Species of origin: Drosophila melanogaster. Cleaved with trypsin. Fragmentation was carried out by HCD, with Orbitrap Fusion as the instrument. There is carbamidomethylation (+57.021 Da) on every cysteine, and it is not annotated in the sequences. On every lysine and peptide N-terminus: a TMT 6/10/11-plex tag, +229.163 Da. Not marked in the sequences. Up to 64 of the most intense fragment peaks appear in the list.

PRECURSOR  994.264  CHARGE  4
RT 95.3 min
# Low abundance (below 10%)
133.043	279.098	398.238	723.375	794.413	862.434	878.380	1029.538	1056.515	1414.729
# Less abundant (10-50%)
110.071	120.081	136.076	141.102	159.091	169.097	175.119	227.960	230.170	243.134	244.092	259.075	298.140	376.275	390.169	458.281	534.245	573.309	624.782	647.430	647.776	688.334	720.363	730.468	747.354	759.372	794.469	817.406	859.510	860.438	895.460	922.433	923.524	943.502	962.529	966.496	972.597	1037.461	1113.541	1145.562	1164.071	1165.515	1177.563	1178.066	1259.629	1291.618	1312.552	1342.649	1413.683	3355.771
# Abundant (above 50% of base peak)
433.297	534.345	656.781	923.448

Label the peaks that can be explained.
y1+ +K 376.275
y2+ +G 433.297
y3+ +T 534.345
y4+ +L 647.430
y5+ +M[Oxidation] 794.469
b2+ +EV 458.281
b3+ +D 573.309
b4+ +D 688.334
b5+ +A 759.372
b6+ +Y 922.433
b7+ +D 1037.461
b8+ +Q 1165.515
b9+ +M[Oxidation] 1312.552
b14++ 1056.515
b15++ +N 1113.541
b16++ +Q 1177.563
b18++ +ID 1291.618
y5-CH4SO+ 730.468
y6-CH4SO+ 859.510
y7-CH4SO+ 972.597
int(IE) 243.134
int(DQ) 244.092
int(YD) 279.098
int(IEM[Oxidation]) 390.169
imm. Y 136.076
whole tag 230.170
b16++ M+1 1178.066

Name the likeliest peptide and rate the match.
EVDDAYDQM[Oxidation]VIDDKNQIDTAALIEM[Oxidation]LTGK, secure, 99%

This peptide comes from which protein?
Myosin regulatory light chain 2 (Mlc2, P18432), residues 185 to 213 (other genes whose proteins hold it: 1).

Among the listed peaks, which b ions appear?
b2, b3, b4, b5, b6, b7, b8, b9, b14, b15, b16 and b18.

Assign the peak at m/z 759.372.
Peak at m/z 759.372, assigned b5+: the first 5 residues (EVDDA), charge 1+.

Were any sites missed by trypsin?
Yes: after K14 (1 in all).